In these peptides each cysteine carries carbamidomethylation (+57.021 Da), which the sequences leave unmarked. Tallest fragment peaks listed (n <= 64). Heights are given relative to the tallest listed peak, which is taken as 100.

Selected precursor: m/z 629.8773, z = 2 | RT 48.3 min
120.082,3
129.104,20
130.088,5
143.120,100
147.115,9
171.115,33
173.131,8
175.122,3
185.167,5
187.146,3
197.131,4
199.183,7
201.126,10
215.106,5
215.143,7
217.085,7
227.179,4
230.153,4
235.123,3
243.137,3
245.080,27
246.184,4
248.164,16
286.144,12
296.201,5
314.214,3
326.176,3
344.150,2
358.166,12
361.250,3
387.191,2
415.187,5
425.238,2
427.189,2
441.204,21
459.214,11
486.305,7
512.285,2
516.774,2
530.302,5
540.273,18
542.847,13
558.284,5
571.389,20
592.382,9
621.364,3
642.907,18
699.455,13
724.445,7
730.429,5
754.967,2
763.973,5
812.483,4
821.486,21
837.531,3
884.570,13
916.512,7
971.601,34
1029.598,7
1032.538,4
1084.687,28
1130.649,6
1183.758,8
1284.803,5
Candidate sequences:
1) KTLWNNLLTR, probability 0.90
Modifications: none | Error: +16.4 ppm | Matched intensity: 5% | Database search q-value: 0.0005 | Protein: Ribosomal RNA small subunit methyltransferase A (rsmA, A0AAW8R9E9) | Species: Carnobacterium divergens
Fragment annotation:
175.122: y(1)
730.429: y(6)
916.512: y(7)
1029.598: y(8)
1130.649: y(9)
230.153: b(2)
621.364: parent-NH3²⁺

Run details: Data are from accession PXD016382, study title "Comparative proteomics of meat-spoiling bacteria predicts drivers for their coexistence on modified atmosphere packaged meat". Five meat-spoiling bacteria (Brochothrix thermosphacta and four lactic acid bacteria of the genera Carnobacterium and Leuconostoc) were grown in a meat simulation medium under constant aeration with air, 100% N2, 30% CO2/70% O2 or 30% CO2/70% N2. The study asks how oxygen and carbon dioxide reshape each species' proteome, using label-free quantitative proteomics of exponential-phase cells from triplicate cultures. The sample: material: bacterial cells; medium: meat simulation medium; time: exponential growth phase. Proteolytic enzyme: trypsin. Instrument: Q Exactive HF-X; fragmentation: HCD.